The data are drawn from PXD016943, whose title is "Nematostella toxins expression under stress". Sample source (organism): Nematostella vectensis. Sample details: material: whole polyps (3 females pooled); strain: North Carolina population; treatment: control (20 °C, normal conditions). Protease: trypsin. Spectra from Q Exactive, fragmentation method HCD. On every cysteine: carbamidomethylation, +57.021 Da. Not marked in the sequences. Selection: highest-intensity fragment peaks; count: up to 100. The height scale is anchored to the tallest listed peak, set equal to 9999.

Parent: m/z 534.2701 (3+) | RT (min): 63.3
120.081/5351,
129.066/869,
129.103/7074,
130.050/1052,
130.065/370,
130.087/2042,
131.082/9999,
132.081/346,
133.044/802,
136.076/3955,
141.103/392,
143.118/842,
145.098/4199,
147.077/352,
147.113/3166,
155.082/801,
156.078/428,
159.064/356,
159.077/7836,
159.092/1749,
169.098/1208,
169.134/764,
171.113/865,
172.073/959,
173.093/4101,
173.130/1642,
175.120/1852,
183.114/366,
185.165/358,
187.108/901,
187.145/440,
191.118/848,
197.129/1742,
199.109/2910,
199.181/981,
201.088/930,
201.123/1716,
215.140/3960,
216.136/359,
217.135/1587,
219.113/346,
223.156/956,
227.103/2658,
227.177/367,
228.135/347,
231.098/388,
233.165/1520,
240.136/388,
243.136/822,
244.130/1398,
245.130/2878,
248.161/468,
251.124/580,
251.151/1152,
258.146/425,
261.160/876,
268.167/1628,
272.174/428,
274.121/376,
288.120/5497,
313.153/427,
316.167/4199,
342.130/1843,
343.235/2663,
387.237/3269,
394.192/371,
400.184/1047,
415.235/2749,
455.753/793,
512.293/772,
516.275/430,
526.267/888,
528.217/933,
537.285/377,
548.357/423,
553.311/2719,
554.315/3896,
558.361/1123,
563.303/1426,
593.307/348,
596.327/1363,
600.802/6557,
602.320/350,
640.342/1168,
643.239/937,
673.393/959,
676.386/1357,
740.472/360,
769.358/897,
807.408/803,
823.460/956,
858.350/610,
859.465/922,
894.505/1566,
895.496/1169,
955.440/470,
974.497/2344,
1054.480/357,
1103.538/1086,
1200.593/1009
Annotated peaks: 129.103 is y1-H2O | 130.087 is y1-NH3 | 131.082 is a2 | 147.113 is y1 | 159.077 is b2 | 159.092 is Imm-W | 288.120 is b3 | 342.130 is PED internal | 343.235 is y3 | 558.361 is y5 | 600.802 is y10^2 | 643.239 is PEDWD internal | 673.393 is y6 | 859.465 is y7 | 974.497 is y8 | 1103.538 is y9 | 1200.593 is y10
Candidate: SAEIPEDWDSKPVK
Assignment confidence: confident
Monoisotopic mass: 1599.7781 Da; Matched intensity: 36%; Backbone bonds with an ion: 10 of 13; Organism: Nematostella vectensis